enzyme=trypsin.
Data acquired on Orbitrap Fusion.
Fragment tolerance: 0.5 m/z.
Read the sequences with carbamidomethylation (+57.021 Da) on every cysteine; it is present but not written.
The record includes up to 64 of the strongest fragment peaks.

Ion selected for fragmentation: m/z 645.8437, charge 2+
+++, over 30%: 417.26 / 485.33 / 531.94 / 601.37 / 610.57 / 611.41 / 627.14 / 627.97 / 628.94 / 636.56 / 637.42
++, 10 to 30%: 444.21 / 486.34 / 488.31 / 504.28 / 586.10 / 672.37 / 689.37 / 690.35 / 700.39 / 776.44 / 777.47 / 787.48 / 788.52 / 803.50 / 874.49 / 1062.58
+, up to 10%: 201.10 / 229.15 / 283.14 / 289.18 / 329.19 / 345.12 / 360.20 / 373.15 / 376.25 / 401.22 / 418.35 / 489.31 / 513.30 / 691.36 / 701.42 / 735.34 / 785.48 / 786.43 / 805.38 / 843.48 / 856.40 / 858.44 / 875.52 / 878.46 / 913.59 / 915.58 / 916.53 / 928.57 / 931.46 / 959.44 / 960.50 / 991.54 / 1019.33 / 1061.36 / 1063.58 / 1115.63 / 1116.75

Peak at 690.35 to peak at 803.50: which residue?
Delta = 113.15; match: leucine or isoleucine (L/I) (residue mass 113.08).

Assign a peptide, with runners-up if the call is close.
- VEFGASVIAGGQR [firm, 99%]

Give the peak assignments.
y3: 360.20
y4: 417.26
y5: 488.31
y6: 601.37
y7: 700.39
y8: 787.48
y9: 858.44
y10: 915.58
y11: 1062.58
y11^2: 531.94
b2: 229.15
b3: 376.25
b5: 504.28
b7: 690.35
b8: 803.50
b9: 874.49
b10: 931.46
b7-18: 672.37
b8-18: 785.48
b9-18: 856.40
b10-18: 913.59
a2: 201.10
a11: 960.50
parent-18^2: 636.56
y4 M+1: 418.35
y5 M+1: 489.31
b7 M+1: 691.36
y7 M+1: 701.42
y8 M+1: 788.52
b9 M+1: 875.52
y10 M+1: 916.53
y11 M+1: 1063.58